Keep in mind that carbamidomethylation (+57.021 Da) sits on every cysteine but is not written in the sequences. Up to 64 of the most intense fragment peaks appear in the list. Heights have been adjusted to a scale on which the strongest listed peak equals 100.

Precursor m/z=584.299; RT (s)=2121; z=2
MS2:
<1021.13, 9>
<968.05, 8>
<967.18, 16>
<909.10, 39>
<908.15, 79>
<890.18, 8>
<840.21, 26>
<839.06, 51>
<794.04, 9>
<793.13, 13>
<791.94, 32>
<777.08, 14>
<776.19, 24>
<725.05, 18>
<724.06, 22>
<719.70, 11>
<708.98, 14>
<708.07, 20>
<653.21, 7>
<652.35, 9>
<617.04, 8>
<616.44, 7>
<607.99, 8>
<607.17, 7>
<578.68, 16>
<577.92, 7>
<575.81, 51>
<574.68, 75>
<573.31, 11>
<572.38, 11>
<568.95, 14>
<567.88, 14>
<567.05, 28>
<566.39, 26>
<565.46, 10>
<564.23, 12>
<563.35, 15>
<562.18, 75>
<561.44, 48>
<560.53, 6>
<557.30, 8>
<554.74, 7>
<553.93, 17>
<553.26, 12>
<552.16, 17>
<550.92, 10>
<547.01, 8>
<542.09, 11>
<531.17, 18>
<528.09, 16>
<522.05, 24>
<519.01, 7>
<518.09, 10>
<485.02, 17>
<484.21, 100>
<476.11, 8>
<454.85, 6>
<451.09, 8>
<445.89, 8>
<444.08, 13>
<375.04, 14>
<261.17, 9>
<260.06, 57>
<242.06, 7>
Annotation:
242.06  y2-H2O
260.06  y2
375.04  y3
444.08  b4
484.21  y8^2
607.17  b5
724.06  y6
776.19  b7-NH3
777.08  b7-NH3 iso1
839.06  y7
840.21  y7 iso1
890.18  b8-H2O
908.15  b8
909.10  b8 iso1
967.18  y8
968.05  y8 iso1
1021.13  b9
Best candidate: SLKDYADDIK (confidence 0.99)
Modified residues: none; Elemental formula: C51H82N12O19; Calculated monoisotopic mass: 1166.5819 Da; Share of listed intensity explained: 38%; Cleavages seen: 7 of 9; Observed mass: 1166.583 Da

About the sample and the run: Untargeted LC-MS runs of samples labelled Opuntia (prickly pear cactus), in two groups coded E and EndoR that were acquired on different occasions. The protein sample was treated with trypsin for digestion. Method used for fragmentation: CID. Low-resolution MS/MS; allow 0.5 m/z on fragment masses.